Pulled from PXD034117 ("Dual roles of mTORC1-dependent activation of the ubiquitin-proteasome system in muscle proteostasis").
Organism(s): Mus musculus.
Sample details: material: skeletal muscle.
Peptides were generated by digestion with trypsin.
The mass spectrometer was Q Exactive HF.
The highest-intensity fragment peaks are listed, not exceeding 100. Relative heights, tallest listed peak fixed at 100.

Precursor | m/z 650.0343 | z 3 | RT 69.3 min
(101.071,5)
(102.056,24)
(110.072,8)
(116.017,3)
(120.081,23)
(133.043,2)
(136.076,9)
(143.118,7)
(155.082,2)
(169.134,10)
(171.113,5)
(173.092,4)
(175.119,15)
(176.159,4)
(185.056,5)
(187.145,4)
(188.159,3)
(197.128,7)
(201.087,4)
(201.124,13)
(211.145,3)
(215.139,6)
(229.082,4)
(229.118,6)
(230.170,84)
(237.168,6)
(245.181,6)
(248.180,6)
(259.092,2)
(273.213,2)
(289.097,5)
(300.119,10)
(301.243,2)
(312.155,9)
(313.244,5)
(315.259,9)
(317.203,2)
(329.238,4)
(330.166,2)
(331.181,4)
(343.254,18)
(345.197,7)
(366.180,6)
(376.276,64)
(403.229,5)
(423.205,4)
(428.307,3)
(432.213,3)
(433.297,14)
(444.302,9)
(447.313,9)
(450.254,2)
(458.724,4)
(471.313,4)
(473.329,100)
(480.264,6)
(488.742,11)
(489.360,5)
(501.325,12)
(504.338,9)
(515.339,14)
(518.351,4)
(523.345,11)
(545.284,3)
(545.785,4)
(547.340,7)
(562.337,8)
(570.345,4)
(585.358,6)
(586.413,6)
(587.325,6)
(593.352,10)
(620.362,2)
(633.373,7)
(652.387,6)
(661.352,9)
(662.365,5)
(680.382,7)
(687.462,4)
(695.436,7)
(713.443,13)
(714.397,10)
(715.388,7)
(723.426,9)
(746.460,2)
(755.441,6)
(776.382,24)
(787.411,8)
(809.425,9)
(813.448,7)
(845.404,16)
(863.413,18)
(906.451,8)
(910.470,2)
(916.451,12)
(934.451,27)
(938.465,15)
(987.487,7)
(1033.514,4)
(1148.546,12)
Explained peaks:
133.043  imm(C(cam))
230.170  cleaved tag
237.168  y(2)^2+
312.155  internal-DLT-18
315.259  a(1)
330.166  internal-DLT
343.254  b(1)
376.276  y(1)
444.302  b(2)
473.329  y(2)
501.325  b(3)
586.413  y(3)
661.352  b(4)
687.462  y(4)
715.388  y(11)-18^2+
776.382  b(5)
845.404  b(6)-18
863.413  b(6)
906.451  a(7)
934.451  b(7)
1033.514  b(8)
1148.546  b(9)
Peptide: (+229.16)-ITGC(+57.02)DSAVDLTLPK(+229.16)
Reliability: almost certain, 99%
Mods: a TMT 6/10/11-plex tag on the N-terminus, carbamidomethylation on C4 and a TMT 6/10/11-plex tag on K14; Molecular formula: C79[13C]8H148N18[15N]2O27S; Monoisotopic mass: 1947.0753 Da; Mass error: +3.0 ppm; Backbone bonds with an ion: 13 of 13; Protein's organism: Mus musculus; Measured neutral mass: 1947.081 Da